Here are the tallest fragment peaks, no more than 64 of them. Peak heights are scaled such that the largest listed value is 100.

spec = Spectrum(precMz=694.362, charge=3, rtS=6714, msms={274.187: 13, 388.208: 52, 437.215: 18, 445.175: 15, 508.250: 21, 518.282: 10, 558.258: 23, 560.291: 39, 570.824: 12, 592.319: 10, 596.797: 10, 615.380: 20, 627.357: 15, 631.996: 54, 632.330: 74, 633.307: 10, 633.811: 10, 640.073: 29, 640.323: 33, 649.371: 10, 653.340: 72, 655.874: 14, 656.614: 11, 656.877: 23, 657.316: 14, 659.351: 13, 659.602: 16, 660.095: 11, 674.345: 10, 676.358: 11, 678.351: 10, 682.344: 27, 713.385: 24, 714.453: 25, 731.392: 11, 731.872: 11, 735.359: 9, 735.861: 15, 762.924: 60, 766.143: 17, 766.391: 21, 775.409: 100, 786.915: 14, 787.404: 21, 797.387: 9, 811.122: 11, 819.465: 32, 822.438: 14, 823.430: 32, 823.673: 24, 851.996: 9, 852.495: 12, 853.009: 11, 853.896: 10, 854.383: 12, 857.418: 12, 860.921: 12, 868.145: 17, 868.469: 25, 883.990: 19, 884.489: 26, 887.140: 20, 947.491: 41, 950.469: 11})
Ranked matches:
1. SVPASEVDIFFLPGIAFDR isolated at M+1 (favoured)
Measured neutral mass: 2080.064 Da (M+1 peak)
Annotation: 388.208 (y7^2), 437.215 (y3), 508.250 (y4), 518.282 (y9^2), 631.996 (y17^3), 632.330 (y17^3 13C), 678.351 (y6), 775.409 (y7), 947.491 (y17^2)

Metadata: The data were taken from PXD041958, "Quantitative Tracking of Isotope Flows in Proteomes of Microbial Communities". The study develops a proteomic stable isotope probing method that identifies and quantifies 15N incorporation into thousands of proteins from microbial community samples. It was validated with acid mine drainage biofilm standards of known 15N enrichment and then used to follow 15N flow from established into regrowing biofilms over time. These runs are repeat injections of one dynamic SIP sample at the first time point. Digest: trypsin. Recorded with CID fragmentation (instrument: LTQ Orbitrap Velos).